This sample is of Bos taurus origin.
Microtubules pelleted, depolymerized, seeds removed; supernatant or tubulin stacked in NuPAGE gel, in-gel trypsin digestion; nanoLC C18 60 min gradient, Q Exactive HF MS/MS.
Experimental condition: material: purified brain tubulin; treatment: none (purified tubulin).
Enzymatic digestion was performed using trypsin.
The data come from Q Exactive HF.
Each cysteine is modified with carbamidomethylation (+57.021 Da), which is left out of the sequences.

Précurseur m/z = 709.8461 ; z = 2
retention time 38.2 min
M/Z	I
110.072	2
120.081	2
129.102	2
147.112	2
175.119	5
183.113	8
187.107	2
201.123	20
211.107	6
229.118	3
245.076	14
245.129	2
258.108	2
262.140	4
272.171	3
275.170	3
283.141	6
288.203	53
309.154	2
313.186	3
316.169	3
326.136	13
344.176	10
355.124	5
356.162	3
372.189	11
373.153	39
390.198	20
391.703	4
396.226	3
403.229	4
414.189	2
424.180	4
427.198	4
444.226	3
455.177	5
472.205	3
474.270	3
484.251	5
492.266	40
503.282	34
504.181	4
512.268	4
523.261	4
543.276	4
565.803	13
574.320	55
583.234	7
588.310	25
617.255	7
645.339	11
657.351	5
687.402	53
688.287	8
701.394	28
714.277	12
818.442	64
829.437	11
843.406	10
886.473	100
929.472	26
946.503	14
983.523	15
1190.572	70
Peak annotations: 147.112 [y1 +K], 262.140 [y2 +S(fo)], 390.198 [y3 +Q], 503.282 [y4 +I], 574.320 [y5 +A], 687.402 [y6 +L], 818.442 [y7 +M], 946.503 [y8 +Q], 1190.572 [y10 +DE], 229.118 [b2 +EV], 129.102 [y1-H2O], 372.189 [y3-H2O], 929.472 [y8-NH3], 211.107 [b2-H2O], 326.136 [b3-H2O], 455.177 [b4-H2O], 583.234 [b5-H2O], 714.277 [b6-H2O], 201.123 [a2], 245.076 [int. DE], 258.108 [int. EQ], 313.186 [int. AIQ], 316.169 [int. MLA], 444.226 [int. QMLA], 472.205 [int. VDEQ]
Call: EVDEQMLAIQS(fo)K, high, 90%
Elemental formula: C59H99N15O23S
Monoisotopic mass: 1417.6759 Da
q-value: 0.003
Observed mass: 1417.678 Da
Residues whose order the peaks leave open: E1-V2, D3-E4